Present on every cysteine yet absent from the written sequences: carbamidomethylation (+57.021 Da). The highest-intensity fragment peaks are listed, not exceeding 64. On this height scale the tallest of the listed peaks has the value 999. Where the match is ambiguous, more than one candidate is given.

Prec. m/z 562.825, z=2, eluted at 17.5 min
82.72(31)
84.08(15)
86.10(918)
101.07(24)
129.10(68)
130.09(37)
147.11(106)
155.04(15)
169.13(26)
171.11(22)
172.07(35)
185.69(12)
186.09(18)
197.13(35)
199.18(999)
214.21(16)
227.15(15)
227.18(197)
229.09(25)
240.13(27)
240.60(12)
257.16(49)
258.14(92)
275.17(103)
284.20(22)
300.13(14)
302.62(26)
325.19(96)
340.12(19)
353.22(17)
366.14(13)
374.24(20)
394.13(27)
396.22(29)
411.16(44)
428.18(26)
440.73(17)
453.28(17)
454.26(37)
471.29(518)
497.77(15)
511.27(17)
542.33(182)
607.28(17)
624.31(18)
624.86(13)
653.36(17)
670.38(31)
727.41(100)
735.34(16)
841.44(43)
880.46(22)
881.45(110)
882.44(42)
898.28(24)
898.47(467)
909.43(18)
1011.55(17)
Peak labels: 147.11 [y1 +K], 275.17 [y2 +Q], 374.24 [y3 +V], 471.29 [y4 +P], 542.33 [y5 +A], 670.38 [y6 +Q], 727.41 [y7 +G], 841.44 [y8 +N], 898.47 [y9 +G], 1011.55 [y10 +I], 227.18 [b2 +LI], 284.20 [b3 +G], 129.10 [y1-H2O], 130.09 [y1-NH3], 257.16 [y2-H2O], 258.14 [y2-NH3], 453.28 [y4-H2O], 454.26 [y4-NH3], 653.36 [y6-NH3], 881.45 [y9-NH3], 497.77 [y10-NH3++], 199.18 [a2], 169.13 [internal PV-CO], 171.11 [internal IG], 172.07 [internal GN], 186.09 [internal GQ], 197.13 [internal PV], 229.09 [internal GNG], 300.13 [internal NGQ], 325.19 [internal PVQ], 396.22 [internal QAPV], 84.08 [K-NH3 immonium], 86.10 [L/I immonium], 101.07 [Q immonium]
Sequence: LIGNGQAPVQK
Confidence: almost certain
Formula: C49H85N15O15 | Calculated monoisotopic mass: 1123.6350 Da | Bond coverage: 10 of 10 | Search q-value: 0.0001 | Protein: Alcohol dehydrogenase-like N-terminal domain-containing protein (ASPBRDRAFT_45633, A0A1L9UCB3) | Protein's organism: Aspergillus brasiliensis | Measured neutral mass: 1123.635 Da

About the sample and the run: The sample under study is from Aspergillus brasiliensis CBS 101740. Proteolysis: trypsin. The instrument in this experiment was Q Exactive HF.